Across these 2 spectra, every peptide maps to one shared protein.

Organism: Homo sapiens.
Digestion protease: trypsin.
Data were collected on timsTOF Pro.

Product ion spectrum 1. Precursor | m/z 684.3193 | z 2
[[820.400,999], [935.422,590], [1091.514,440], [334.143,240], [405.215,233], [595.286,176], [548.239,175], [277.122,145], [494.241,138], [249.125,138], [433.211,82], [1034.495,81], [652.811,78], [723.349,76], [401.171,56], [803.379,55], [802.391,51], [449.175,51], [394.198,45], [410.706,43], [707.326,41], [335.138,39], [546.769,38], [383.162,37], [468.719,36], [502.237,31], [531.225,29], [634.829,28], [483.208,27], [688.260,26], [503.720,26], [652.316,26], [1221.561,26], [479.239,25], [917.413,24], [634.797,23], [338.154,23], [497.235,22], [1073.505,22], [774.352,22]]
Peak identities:
| m/z | ion |
|---|---|
| 494.241 | y4 |
| 595.286 | y5 |
| 723.349 | y6 |
| 820.400 | y7 |
| 410.706 | y7^2 |
| 935.422 | y8 |
| 1034.495 | y9 |
| 1091.514 | y10 |
| 277.122 | b2 |
| 334.143 | b3 |
| 433.211 | b4 |
| 548.239 | b5 |
| 802.391 | y7-H2O |
| 803.379 | y7-NH3 |
| 917.413 | y8-H2O |
| 1073.505 | y10-H2O |
| 249.125 | a2 |
| 405.215 | a4 |
| 401.171 | EGVD internal |
Ranking:
- FEGVDPQTTSMR - 99%

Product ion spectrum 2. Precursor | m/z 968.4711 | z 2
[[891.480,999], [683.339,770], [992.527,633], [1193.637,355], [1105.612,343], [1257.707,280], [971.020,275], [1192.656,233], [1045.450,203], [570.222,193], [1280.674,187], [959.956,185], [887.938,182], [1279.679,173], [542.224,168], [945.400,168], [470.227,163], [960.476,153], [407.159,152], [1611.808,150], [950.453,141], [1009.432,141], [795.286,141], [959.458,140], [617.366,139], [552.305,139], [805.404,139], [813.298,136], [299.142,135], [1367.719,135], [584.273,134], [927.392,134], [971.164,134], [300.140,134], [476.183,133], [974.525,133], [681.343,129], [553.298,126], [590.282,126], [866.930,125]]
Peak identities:
| m/z | ion |
|---|---|
| 552.305 | y4 |
| 681.343 | y5 |
| 891.480 | y7 |
| 992.527 | y8 |
| 1105.612 | y9 |
| 1192.656 | y10 |
| 1279.679 | y11 |
| 805.404 | y15^2 |
| 570.222 | b5 |
| 1045.450 | b10 |
| 974.525 | y8-H2O |
| 813.298 | b8-H2O |
| 299.142 | a2 |
| 542.224 | a5 |
| 959.458 | prec-H2O^2 |
| 959.956 | prec-NH3^2 |
| 407.159 | YGGE internal |
| 1280.674 | y11 iso1 |
Ranking:
- YYGGESSSITPLEELYK - 99%

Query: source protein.
Rab GDP dissociation inhibitor alpha (GDI1, P31150).

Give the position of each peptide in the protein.
YYGGESSSITPLEELYK (38-54), FEGVDPQTTSMR (158-169).

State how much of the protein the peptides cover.
29 of 447 residues (6%).